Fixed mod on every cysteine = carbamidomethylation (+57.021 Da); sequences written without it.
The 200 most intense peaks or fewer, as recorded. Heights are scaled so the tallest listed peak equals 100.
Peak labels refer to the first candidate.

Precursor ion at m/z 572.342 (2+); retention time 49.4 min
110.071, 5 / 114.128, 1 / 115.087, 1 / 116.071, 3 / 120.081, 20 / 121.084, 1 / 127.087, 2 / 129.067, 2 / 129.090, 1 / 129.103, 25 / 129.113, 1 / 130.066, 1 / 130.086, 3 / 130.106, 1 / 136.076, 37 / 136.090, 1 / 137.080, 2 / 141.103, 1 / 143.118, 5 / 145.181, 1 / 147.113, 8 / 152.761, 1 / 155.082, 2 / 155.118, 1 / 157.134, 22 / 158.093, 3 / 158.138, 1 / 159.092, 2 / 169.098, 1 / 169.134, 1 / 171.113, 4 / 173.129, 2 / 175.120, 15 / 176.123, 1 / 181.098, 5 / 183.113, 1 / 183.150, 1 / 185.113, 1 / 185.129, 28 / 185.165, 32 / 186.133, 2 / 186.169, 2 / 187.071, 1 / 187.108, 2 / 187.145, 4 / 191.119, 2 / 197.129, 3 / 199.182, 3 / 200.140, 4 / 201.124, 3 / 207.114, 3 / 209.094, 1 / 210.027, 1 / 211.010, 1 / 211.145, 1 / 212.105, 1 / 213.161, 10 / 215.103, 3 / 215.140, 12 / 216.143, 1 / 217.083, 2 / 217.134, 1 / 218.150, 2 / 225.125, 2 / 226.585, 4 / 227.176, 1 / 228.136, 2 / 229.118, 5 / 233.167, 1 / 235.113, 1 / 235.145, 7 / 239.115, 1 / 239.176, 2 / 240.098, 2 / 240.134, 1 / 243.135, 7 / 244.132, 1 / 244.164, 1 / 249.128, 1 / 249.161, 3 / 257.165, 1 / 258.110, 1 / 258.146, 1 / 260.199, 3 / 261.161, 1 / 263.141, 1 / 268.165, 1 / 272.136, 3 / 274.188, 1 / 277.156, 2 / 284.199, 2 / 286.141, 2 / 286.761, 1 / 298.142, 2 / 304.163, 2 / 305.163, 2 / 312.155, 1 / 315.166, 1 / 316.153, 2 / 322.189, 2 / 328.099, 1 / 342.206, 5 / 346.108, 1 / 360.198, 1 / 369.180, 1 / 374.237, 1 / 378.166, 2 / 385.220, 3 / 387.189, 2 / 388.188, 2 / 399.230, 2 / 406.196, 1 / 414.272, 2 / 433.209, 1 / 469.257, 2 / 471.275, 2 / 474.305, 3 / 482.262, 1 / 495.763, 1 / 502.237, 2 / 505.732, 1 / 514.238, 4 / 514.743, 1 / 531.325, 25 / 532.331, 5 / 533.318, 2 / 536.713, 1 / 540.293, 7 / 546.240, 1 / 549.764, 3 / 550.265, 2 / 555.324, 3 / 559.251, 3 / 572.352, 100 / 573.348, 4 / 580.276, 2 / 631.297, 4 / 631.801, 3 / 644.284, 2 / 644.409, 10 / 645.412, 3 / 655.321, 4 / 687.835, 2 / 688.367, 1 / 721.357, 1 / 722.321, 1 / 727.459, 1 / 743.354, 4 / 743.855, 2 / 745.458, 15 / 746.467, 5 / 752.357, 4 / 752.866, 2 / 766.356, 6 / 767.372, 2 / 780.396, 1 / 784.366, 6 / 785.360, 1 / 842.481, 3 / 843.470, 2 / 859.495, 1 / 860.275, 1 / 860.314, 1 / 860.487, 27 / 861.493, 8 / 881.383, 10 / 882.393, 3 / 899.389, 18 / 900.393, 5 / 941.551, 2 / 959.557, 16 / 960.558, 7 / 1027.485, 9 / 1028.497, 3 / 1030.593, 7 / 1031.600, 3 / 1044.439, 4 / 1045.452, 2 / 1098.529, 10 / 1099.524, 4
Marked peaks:
185.13	b2
860.49	y8
531.33	y5
157.13	a2
959.56	y9
175.12	y1
745.46	y7
644.41	y6
861.49	y8 13C
960.56	y9 13C
1030.59	y10
746.47	y7 13C
532.33	y5 13C
1031.60	y10 13C
842.48	y8-18
645.41	y6 13C
474.31	y4
158.09	y1-17
316.15	internal-VN[Deamidated]T
284.20	b3
298.14	internal-VN[Deamidated]T-18
471.28	y9-18(2+)
843.47	y8-17
941.55	y9-18
387.19	internal-AVN[Deamidated]T
186.13	b2 13C
286.14	internal-AVN[Deamidated]
399.23	b4
482.26	b5-18
258.15	internal-IGS
274.19	y2
176.12	y1 13C
158.14	a2 13C
240.13	internal-IGS-18
129.11	imm(R)
257.17	y2-17
Best hit: LAVN[Deamidated]TIGSLVR, 99%
Elemental formula: C50H90N14O16; Theoretical neutral mass: 1142.6659 Da; Explained intensity: 29%; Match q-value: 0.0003; Taxon: Arabidopsis thaliana; Order not fixed by the main ion series: S8-L9

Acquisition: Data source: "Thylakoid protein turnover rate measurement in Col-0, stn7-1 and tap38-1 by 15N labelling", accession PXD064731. The sample was sourced from Arabidopsis thaliana. Recorded for this sample: strain: Col-0; genotype: wild type; treatment: 15N metabolic labelling. The proteins underwent trypsin digestion. Spectra were acquired by HCD fragmentation; the instrument was Orbitrap Exploris 240.